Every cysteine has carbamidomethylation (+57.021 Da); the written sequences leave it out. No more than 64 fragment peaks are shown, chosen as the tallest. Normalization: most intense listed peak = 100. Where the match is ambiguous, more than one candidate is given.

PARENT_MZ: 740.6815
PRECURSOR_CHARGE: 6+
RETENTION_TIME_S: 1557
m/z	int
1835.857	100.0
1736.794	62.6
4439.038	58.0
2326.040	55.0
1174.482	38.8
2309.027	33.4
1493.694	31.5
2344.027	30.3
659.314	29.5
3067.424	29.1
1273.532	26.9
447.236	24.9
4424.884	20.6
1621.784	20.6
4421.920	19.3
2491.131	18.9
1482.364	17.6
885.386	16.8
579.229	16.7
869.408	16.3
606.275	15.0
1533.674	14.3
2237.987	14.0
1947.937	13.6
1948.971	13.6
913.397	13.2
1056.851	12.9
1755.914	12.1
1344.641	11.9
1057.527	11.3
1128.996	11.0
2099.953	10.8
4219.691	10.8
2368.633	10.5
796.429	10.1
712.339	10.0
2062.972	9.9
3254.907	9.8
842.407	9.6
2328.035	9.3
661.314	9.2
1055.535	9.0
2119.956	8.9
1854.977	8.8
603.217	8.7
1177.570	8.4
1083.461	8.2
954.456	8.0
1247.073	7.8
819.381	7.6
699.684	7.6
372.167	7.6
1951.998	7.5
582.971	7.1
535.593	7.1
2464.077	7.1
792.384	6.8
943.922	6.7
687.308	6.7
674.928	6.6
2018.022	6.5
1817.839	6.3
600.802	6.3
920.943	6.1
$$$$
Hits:
1. AYHPHCFTCVVCARPLEGTSFIVDQANRPHCVPDYHK, 90%
PTMs: only the fixed ones
Precursor error: +1.1 ppm
Intensity explained: 50%
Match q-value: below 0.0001
Protein match: Zyxin (ZYX, Q15942)
Residues: 462-498
Species: Homo sapiens
Assignments: {"447.236": "y3", "659.314": "y5", "1493.694": "y12", "1621.784": "y13", "1736.794": "y14", "1835.857": "y15", "1948.971": "y16", "3067.424": "y26", "372.167": "b3", "606.275": "b5", "1273.532": "b10", "1128.996": "b19++", "2344.027": "b20", "2491.131": "b21", "1817.839": "y15-H2O", "2326.040": "b20-H2O", "4439.038": "prec"}

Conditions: organism=Homo sapiens. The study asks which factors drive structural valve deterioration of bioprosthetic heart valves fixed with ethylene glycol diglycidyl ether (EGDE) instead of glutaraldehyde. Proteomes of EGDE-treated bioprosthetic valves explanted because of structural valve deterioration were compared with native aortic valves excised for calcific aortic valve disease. Digestion was done with trypsin. The peptides were measured on maXis.